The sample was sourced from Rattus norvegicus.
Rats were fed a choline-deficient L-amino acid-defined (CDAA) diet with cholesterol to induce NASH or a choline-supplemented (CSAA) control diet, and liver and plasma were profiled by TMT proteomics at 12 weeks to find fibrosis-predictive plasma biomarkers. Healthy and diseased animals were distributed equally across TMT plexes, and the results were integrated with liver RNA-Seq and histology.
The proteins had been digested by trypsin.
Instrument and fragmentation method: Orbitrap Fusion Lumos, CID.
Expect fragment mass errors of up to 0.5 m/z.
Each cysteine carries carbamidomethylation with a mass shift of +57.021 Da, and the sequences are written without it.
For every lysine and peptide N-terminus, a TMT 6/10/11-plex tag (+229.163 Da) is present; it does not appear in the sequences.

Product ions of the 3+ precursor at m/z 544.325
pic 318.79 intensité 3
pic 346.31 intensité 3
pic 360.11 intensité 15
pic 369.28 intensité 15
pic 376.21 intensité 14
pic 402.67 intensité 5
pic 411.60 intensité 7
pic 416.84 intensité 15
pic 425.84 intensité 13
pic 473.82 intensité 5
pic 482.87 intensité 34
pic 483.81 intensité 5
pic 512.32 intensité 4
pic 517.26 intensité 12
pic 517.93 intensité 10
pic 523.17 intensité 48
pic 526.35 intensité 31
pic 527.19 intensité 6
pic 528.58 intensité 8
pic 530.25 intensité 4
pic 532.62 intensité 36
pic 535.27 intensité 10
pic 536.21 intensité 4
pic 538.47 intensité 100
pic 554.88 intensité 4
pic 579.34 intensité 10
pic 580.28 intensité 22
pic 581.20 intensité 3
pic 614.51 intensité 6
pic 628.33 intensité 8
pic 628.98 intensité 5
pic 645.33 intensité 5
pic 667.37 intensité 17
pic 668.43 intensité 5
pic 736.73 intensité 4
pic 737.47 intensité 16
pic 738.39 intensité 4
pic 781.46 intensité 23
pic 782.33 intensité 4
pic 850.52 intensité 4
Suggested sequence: VLHGTINSGFK
P(correct): 99%
Calculated monoisotopic mass: 1629.9608 Da | Share of listed intensity explained: 77% | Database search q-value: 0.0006 | Source protein: C4b-binding protein alpha chain (C4bpa, Q63514) | Organism: Rattus norvegicus | Measured neutral mass: 1629.953 Da
Fragment assignments: 376.21 (y1), 523.17 (y2), 580.28 (y3), 667.37 (y4), 781.46 (y5), 579.34 (b3), 318.79 (b4^2+), 737.47 (b5), 369.28 (b5^2+), 850.52 (b6), 425.84 (b6^2+), 482.87 (b7^2+), 526.35 (b8^2+), 554.88 (b9^2+), 628.33 (b10^2+), 360.11 (b5-H2O^2+), 416.84 (b6-H2O^2+), 517.26 (b8-H2O^2+), 538.47 (p-H2O^3+), 581.20 (y3 iso1), 668.43 (y4 iso1), 738.39 (b5 iso1), 782.33 (y5 iso1)